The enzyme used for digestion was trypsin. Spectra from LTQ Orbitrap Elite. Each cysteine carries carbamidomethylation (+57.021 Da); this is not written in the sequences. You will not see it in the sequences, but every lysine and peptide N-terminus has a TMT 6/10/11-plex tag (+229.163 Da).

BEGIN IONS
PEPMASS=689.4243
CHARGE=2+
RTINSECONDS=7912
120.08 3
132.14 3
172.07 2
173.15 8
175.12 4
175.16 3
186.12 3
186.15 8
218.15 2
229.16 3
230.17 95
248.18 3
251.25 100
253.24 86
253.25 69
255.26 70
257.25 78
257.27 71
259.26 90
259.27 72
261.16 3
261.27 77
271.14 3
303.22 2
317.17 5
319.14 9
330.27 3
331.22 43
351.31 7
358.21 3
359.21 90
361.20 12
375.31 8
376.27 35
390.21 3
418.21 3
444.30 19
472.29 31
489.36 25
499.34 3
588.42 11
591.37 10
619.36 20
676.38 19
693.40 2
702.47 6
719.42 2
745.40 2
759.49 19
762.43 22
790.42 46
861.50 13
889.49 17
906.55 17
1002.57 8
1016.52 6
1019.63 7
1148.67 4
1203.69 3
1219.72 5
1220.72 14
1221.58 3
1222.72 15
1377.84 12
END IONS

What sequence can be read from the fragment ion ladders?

Taking the precursor at m/z 689.4243 with its charge of 2+, we get a neutral mass of 1376.834 Da.

The y-ion series, read from the C-terminus, with a start of 19.018 (water plus a proton):
y1 376.27: +357.25 = K(+229.16)
y2 489.36: +113.09 = L/I
y3 588.42: +99.06 = V
y4 702.47: +114.05 = N
y5 759.49: +57.02 = G
y6 906.55: +147.06 = F
y7 1019.63: +113.08 = L/I
MH+ - last y ion: 358.21 = E with the terminal +229.16

b series | from N-terminus | start H+ (1.007):
b1 359.21: +358.20 = E with the terminal +229.16
b2 472.29: +113.08 = L/I
b3 619.36: +147.07 = F
b4 676.38: +57.02 = G
b5 790.42: +114.04 = N
b6 889.49: +99.07 = V
b7 1002.57: +113.08 = L/I
Last b ion to whole peptide (MH+, less water): 357.26 = K(+229.16)

It matches EIFGNVLK, which is 1376.843 Da by calculation. Note that the steps do not separate L from I.

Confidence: very strong
Ions assigned: 120.08: immonium F, 230.17: intact tag, 271.14: internal GNV, 319.14: internal FGN, 331.22: a1, 359.21: b1, 376.27: y1, 418.21: internal FGNV, 444.30: a2, 472.29: b2, 489.36: y2, 588.42: y3, 591.37: a3, 619.36: b3, 676.38: b4, 702.47: y4, 759.49: y5, 762.43: a5, 790.42: b5, 861.50: a6, 889.49: b6, 906.55: y6, 1002.57: b7, 1019.63: y7, 1377.84: precursor